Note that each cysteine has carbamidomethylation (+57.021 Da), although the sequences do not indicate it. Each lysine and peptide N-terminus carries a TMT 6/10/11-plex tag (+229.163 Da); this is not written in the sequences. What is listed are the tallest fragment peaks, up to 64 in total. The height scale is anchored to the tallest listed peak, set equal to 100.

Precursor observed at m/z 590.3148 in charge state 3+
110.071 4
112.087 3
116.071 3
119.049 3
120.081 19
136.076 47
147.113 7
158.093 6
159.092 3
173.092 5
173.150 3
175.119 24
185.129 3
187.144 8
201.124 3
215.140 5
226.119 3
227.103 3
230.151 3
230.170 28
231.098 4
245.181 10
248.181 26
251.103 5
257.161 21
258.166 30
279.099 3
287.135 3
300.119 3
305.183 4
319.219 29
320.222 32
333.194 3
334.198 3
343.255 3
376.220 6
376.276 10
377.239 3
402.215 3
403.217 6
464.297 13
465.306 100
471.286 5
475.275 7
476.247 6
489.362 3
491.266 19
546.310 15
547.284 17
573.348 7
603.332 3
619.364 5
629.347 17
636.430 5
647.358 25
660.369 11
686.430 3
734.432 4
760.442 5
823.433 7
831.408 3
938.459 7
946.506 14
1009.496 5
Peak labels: Imm-R-NH3 (112.087), Imm-Y (136.076), y(1)-NH3 (158.093), y(1) (175.119), whole tag (230.170), y(2)-NH3 (287.135), y(7)-H2O^2 (403.217), b(3) (475.275), y(4) (476.247), b(4) (546.310), y(5) (547.284), a(5) (619.364), b(5)-H2O (629.347), b(5) (647.358), y(6) (660.369), b(6) (760.442), y(7) (823.433), y(8) (938.459), b(8) (946.506), y(9) (1009.496)
Rank 1: SGTATIADYLATAER
Estimated probability: 99%
Modifications: only the fixed ones
Formula: C73[13C]4H126N19[15N]O27
Theoretical neutral mass: 1767.9206 Da
Source protein: Misexpression suppressor of ras 6, isoform B (MESR6, M9PI97)
Taxon: Drosophila melanogaster
Measured neutral mass: 1767.923 Da

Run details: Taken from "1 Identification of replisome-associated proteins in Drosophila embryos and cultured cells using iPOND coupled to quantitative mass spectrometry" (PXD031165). This sample is of Drosophila melanogaster origin. Conditions of this sample: extract: iPOND streptavidin pull-down of EdU-labelled nascent chromatin; multiplexed conditions: EdU pulse and thymidine chase replicates. The digestion used trypsin. Fragmentation = HCD.